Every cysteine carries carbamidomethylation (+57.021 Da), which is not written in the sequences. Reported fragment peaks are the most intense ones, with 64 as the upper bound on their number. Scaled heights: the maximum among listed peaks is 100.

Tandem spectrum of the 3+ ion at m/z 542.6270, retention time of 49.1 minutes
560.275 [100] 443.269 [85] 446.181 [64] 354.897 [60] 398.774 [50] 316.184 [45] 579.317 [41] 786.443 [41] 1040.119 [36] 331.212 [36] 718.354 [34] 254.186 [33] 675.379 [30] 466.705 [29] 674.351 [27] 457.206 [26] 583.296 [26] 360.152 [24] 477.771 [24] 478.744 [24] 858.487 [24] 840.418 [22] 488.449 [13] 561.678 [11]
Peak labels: 331.212 -> y3; 560.275 -> y5; 786.443 -> y7; 477.771 -> y9²⁺; 840.418 -> b9; 583.296 -> b6-H2O
Candidate sequences:
- MLADGIAPAIIDNVGR | 0.75

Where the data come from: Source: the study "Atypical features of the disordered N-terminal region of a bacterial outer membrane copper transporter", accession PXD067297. Sample: Caulobacter vibrioides NA1000. Recorded for this sample: strain: NA1000; medium: PYE. The peptides result from digestion with trypsin. Data acquired on timsTOF Pro.